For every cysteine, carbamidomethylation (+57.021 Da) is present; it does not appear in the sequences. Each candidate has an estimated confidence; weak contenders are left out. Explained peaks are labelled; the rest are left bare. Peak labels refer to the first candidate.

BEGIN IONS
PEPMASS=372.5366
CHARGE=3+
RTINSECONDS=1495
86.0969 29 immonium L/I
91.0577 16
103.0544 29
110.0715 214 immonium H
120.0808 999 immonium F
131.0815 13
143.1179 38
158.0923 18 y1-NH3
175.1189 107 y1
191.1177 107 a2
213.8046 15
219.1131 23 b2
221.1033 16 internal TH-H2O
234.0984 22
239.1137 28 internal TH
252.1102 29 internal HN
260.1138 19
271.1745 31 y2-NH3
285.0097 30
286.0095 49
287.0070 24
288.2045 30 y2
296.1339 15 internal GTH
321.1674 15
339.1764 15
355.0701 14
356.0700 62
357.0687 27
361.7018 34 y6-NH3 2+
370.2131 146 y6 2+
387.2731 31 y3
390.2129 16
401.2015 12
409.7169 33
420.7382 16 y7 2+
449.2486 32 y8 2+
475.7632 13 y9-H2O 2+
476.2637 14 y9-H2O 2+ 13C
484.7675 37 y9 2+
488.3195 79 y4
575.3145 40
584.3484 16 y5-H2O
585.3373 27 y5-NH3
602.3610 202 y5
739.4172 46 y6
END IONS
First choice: FAGTHNTVIR
How sure: near certain, 99%
Error: -0.3 ppm
Explained intensity: 83%
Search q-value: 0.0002
Order not fixed by the main ion series: none

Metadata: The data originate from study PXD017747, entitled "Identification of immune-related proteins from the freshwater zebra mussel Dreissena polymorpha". The analysed material came from Dreissena polymorpha. Cleaved with trypsin. Instrument = Q Exactive HF.